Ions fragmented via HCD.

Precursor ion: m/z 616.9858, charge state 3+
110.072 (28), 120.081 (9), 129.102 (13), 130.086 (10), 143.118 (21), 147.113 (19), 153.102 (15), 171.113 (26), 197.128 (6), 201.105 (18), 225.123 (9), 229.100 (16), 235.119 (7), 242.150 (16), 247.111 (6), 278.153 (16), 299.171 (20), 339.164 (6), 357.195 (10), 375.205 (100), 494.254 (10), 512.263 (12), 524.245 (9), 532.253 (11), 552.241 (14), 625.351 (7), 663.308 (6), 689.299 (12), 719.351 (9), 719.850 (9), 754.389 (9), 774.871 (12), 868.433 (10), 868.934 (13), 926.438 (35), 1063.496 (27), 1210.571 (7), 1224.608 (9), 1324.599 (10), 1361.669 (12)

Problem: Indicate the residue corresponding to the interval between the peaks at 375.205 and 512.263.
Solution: A difference of 137.058 is observed; it matches histidine (H), residue mass 137.059.

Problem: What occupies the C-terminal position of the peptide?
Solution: It is lysine (K).

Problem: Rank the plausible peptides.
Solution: IGLQINFHGDELHPMK (0.99)

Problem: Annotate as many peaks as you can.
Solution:
110.072: H immonium
120.081: F immonium
129.102: y1-H2O
130.086: y1-NH3
143.118: a2
147.113: y1
153.102: b2-H2O
171.113: b2
201.105: int PM-CO
229.100: int PM
235.119: int HP
242.150: int LQ
278.153: y2
299.171: int GLQ
357.195: y3-H2O
375.205: y3
494.254: y4-H2O
512.263: y4
532.253: y9^2+
625.351: y5
719.351: y12^2+
719.850: y12^2+ isotope
754.389: y6
774.871: y13-NH3^2+
868.433: y15^2+
868.934: y15^2+ isotope
926.438: y8
1063.496: y9
1210.571: y10
1224.608: b11
1324.599: y11

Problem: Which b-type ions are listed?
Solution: b2 and b11.

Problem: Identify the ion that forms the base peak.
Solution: m/z 375.205: y3, the last 3 residues (PMK), charge 1+.

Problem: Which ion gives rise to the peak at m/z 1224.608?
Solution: The identity of the m/z 1224.608 peak is b11: the first 11 residues (IGLQINFHGDE), charge 1+.